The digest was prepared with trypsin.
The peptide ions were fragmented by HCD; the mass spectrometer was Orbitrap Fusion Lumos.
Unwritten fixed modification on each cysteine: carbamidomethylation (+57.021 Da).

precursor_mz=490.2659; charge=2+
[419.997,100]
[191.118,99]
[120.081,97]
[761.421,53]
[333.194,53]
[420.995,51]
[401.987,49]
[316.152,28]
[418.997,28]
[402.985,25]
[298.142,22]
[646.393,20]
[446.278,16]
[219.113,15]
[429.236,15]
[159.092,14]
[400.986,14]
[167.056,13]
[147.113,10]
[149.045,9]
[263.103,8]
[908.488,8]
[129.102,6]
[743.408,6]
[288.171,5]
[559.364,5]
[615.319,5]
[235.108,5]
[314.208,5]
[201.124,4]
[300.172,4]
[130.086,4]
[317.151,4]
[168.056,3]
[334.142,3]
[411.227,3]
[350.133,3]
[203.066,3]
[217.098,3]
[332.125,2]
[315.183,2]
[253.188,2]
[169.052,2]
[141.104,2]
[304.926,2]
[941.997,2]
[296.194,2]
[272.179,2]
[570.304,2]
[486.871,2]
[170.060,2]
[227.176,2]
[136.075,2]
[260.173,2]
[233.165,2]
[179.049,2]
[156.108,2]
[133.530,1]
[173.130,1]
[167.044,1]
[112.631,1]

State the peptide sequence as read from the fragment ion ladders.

Precursor m/z 490.2659 at 2+ works out to 978.517 Da neutral mass.

The y series is read from the C-terminus and starts from water plus a proton (19.018):
y1 147.113: +128.095 = K
y2 333.194: +186.081 = W
y3 446.278: +113.084 = L/I
y4 559.364: +113.086 = L/I
y5 646.393: +87.029 = S
y6 761.421: +115.028 = D
y7 908.488: +147.067 = F
What is left from the last y ion to MH+: 71.04 = A

b ions in order from the N-terminus, measured from a proton (1.007):
b2 219.113: +218.106 = possibly A + F
b3 334.142: +115.029 = D

The match is AFDSLLWK (calculated mass 978.517 Da). These steps cannot tell L from I.

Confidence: secure
Explained peaks:
m/z 120.081: F immonium
m/z 129.102: y1-H2O
m/z 130.086: y1-NH3
m/z 147.113: y1
m/z 159.092: W immonium
m/z 173.130: internal-SL-CO
m/z 191.118: a2
m/z 201.124: internal-SL
m/z 203.066: internal-DS
m/z 219.113: b2
m/z 227.176: internal-LL
m/z 235.108: internal-FD-CO
m/z 263.103: internal-FD
m/z 298.142: internal-DSL-H2O
m/z 300.172: internal-LW
m/z 314.208: internal-SLL
m/z 315.183: y2-H2O
m/z 316.152: internal-DSL
m/z 332.125: internal-FDS-H2O
m/z 333.194: y2
m/z 334.142: b3
m/z 350.133: internal-FDS
m/z 429.236: internal-DSLL
m/z 446.278: y3
m/z 559.364: y4
m/z 646.393: y5
m/z 743.408: y6-H2O
m/z 761.421: y6
m/z 908.488: y7